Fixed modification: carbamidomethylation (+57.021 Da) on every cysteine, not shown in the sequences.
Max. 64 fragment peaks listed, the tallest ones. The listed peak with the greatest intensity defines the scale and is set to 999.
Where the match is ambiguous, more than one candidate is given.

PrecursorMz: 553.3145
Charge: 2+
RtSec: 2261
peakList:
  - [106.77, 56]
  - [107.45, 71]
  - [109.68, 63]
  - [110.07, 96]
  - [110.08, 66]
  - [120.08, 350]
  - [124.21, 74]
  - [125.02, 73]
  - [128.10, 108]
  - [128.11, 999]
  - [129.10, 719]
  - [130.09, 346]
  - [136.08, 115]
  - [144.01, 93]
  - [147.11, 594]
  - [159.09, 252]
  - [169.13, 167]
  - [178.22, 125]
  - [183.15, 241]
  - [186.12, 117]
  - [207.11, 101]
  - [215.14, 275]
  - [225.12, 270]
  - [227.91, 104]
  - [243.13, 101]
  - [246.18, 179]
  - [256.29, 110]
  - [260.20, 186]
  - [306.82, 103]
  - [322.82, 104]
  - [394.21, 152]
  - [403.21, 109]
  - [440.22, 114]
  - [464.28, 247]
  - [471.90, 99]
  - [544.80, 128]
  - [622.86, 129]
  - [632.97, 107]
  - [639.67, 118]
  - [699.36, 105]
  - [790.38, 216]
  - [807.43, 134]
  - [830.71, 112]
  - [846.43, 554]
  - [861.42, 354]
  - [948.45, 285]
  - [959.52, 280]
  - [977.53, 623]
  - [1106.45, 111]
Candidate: KGLDLDGFIK
P(correct): 99%
Calculated monoisotopic mass: 1104.6179 Da
Precursor error: -3.1 ppm
Explained intensity: 43%
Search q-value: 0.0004
Order taken from the database: D4-D6
Marked peaks:
120.08: imm(F)
129.10: y1-H2O
130.09: y1-NH3
147.11: y1
186.12: b2
260.20: y2
464.28: y4
544.80: precursor-NH3 2+
699.36: b7
807.43: y7
846.43: b8
959.52: b9
977.53: y9

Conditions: Organism: Flavobacterium johnsoniae UW101. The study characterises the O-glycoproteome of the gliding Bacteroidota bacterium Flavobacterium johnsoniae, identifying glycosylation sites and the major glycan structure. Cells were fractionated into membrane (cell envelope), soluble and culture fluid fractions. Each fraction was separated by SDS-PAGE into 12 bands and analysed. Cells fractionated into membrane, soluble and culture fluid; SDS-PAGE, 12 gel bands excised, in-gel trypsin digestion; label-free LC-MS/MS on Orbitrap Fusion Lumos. Sample conditions: strain: UW101; extract: SDS-PAGE gel bands, trypsin digest. Proteins were proteolysed with trypsin. Instrument = Orbitrap Fusion Lumos.